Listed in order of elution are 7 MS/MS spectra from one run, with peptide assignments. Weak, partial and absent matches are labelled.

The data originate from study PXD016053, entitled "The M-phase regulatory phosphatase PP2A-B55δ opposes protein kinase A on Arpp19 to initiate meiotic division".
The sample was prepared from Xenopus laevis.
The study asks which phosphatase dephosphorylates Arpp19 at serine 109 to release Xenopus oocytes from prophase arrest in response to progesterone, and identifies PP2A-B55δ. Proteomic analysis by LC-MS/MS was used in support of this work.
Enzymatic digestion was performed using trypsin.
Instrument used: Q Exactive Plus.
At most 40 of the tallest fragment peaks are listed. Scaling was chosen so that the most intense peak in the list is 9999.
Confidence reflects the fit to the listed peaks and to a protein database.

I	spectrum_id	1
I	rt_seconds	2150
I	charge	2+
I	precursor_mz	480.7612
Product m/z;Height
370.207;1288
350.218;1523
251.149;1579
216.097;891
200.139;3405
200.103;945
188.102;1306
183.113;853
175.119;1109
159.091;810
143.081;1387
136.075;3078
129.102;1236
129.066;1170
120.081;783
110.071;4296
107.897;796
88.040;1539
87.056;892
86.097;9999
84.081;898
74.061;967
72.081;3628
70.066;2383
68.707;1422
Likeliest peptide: no reliable match

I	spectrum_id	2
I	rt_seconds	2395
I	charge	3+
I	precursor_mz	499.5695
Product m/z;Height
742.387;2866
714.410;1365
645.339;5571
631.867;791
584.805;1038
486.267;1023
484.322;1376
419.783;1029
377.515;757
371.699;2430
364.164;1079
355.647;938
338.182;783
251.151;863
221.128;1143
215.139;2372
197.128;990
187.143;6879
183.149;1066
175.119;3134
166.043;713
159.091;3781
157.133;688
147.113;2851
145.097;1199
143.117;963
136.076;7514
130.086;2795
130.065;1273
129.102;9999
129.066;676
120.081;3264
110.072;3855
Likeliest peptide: not identified

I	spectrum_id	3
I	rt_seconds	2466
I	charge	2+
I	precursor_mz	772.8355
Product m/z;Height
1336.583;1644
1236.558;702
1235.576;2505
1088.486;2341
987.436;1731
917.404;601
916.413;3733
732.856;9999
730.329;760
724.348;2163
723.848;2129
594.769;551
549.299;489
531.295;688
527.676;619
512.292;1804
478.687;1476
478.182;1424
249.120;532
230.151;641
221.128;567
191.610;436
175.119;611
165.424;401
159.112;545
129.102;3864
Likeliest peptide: unassigned

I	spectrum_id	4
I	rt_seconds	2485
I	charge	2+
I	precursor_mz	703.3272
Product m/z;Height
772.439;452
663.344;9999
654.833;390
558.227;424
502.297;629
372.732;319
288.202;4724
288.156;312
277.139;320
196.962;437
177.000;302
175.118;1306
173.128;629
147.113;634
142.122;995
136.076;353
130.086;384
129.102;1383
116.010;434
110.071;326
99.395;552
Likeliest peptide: unknown

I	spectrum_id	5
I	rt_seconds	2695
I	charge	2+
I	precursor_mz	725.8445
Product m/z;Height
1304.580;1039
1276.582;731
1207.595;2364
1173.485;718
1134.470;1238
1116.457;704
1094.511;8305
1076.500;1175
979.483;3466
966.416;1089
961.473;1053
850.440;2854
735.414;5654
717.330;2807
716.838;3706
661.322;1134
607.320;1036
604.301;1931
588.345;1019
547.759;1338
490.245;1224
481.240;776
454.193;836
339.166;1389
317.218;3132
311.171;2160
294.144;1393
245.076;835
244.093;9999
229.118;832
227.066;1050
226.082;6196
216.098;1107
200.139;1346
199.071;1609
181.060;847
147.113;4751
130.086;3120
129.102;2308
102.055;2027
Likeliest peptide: not identified

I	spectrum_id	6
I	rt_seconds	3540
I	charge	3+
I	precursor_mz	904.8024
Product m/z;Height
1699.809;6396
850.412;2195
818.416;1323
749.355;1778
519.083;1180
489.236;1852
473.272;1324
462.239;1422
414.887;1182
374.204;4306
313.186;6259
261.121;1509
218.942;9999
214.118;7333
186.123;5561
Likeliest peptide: NVVIDPYLVPGGGASEM[Oxidation]SVAHILTEK, about even, 60%
Interpreted peaks: a2+ = 186.123, b2+ = 214.118, PY internal = 261.121, b3+ = 313.186, IDPY internal = 489.236, y17-CH4SO++ = 818.416, y17++ = 850.412, y17+ = 1699.809

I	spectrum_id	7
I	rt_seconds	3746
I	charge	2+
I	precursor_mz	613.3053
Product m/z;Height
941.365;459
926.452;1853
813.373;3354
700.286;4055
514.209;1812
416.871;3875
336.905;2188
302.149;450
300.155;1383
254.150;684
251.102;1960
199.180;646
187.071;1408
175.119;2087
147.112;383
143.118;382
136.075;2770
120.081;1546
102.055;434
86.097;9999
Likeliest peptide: no reliable match